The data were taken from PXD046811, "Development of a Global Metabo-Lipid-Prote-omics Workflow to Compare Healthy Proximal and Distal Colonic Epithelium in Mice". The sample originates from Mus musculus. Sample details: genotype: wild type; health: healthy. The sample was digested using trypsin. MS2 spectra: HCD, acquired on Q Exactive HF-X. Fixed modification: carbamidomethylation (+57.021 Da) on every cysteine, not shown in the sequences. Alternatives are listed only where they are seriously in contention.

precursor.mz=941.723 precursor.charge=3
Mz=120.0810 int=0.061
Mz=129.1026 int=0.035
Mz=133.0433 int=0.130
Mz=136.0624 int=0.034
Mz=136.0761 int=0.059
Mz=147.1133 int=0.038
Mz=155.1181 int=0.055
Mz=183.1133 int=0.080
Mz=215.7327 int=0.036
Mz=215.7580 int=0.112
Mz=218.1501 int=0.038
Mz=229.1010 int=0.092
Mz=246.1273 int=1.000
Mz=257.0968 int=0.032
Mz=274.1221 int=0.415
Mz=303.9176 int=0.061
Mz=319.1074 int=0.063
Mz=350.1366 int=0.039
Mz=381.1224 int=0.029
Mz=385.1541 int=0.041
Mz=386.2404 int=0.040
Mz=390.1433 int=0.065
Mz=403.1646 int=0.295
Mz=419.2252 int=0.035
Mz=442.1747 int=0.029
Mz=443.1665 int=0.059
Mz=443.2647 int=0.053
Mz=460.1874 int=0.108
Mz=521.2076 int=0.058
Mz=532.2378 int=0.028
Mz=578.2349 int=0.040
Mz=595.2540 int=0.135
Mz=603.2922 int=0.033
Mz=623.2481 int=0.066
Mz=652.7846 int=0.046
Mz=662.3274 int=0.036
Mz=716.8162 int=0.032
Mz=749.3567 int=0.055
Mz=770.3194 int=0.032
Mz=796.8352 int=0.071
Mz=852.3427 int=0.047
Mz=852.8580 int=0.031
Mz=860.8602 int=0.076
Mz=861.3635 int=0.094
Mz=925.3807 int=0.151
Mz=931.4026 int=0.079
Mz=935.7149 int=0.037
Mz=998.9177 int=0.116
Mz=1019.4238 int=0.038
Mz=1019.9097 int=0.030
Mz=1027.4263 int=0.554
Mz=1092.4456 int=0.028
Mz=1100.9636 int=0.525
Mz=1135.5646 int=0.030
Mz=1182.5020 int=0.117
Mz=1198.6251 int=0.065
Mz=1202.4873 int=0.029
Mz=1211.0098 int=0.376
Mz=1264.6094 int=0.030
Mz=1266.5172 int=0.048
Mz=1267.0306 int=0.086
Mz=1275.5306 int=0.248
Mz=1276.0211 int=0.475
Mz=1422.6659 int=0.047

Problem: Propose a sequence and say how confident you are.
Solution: CLEGYFGFEQCQGCRPCACGPAAK
Match confidence: confident

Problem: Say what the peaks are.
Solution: 147.1133 (y(1)+); 218.1501 (y(2)+); 386.2404 (y(4)+); 443.2647 (y(5)+); 603.2922 (y(6)+); 652.7846 (y(12)++); 716.8162 (y(13)++); 796.8352 (y(14)++); 860.8602 (y(15)++); 925.3807 (y(16)++); 998.9177 (y(17)++); 1027.4263 (y(18)++); 1100.9636 (y(19)++); 1182.5020 (y(20)++); 1211.0098 (y(21)++); 1275.5306 (y(22)++); 274.1221 (b(2)+); 403.1646 (b(3)+); 460.1874 (b(4)+); 623.2481 (b(5)+); 770.3194 (b(6)+); 129.1026 (y(1)-H2O+); 852.3427 (y(15)-NH3++); 1092.4456 (y(19)-NH3++); 1202.4873 (y(21)-NH3++); 1266.5172 (y(22)-H2O++); 385.1541 (b(3)-H2O+); 442.1747 (b(4)-H2O+); 133.0433 (a(1)+); 246.1273 (a(2)+); 595.2540 (a(5)+); 935.7149 (parent-H2O+++); 350.1366 (internal EGY); 120.0810 (imm F); 136.0761 (imm Y); 861.3635 (y(15)++ isotope); 1276.0211 (y(22)++ isotope)

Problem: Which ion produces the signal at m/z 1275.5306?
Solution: mz=1275.5306; ion=y(22)++; description=the last 22 residues (EGYFGFEQCQGCRPCACGPAAK), charge 2+